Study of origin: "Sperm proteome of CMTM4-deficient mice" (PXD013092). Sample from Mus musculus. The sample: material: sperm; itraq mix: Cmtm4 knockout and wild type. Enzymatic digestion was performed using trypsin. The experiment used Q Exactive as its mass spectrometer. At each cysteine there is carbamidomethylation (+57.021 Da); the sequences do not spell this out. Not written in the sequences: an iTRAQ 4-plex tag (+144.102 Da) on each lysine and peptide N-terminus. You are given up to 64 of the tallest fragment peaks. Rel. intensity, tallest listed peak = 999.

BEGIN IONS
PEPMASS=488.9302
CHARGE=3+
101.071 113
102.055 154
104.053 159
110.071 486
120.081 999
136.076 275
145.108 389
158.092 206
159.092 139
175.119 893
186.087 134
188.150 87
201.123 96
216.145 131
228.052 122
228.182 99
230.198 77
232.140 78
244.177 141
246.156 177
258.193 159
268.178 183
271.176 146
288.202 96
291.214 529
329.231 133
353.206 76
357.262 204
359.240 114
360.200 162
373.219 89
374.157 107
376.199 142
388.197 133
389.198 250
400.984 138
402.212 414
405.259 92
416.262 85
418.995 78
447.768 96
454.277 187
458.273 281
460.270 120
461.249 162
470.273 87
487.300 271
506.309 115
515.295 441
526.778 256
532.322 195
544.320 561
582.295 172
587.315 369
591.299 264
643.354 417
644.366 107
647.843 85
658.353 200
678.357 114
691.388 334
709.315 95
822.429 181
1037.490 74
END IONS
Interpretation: EAGLQMFGQLAR, probability 99%
Modified residues: only the fixed ones
Calculated monoisotopic mass: 1463.7677 Da
Precursor error: +0.8 ppm
Share of listed intensity explained: 44%
Cleavages seen: 9 of 11
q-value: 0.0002
Protein: Ubiquitin conjugation factor E4 A (Ube4a, E9Q735)
Position in protein: 795-806
Taxon: Mus musculus
Measured neutral mass: 1463.769 Da
Order taken from the database: E1-G3
Interpreted peaks: 175.119 (y1 +R), 246.156 (y2 +A), 359.240 (y3 +L), 487.300 (y4 +Q), 544.320 (y5 +G), 691.388 (y6 +F), 822.429 (y7 +M), 402.212 (b3 +EAG), 515.295 (b4 +L), 643.354 (b5 +Q), 158.092 (y1-NH3), 470.273 (y4-NH3), 101.071 (imm(Q)), 102.055 (imm(E)), 104.053 (imm(M)), 120.081 (imm(F)), 145.108 (intact tag)